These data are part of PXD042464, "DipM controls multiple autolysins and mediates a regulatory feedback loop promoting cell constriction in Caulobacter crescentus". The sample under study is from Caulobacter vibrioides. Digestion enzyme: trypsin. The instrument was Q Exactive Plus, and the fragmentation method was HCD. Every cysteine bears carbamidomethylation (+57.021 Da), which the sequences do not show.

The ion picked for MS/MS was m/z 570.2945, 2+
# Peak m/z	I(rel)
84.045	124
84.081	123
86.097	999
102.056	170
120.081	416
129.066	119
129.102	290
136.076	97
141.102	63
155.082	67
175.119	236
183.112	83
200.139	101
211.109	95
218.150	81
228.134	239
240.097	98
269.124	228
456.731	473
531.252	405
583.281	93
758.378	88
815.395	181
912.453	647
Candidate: INPGNIGSPDR, 0.99
Mods: none; Formula: C47H78N16O17; Share of listed intensity explained: 68%; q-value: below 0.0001; Protein: 4-hydroxy-3-methylbut-2-en-1-yl diphosphate synthase (flavodoxin) (ispG, Q9A9W0); Position in protein: 114-124; Protein's organism: Caulobacter vibrioides; Observed mass: 1138.574 Da
Explained peaks:
immonium L/I: 86.10
internal PG: 155.08
y1: 175.12
a2: 200.14
b2-NH3: 211.11
b2: 228.13
internal NPG: 269.12
y9 2+: 456.73
y5: 531.25
y7: 758.38
y8: 815.40
y9: 912.45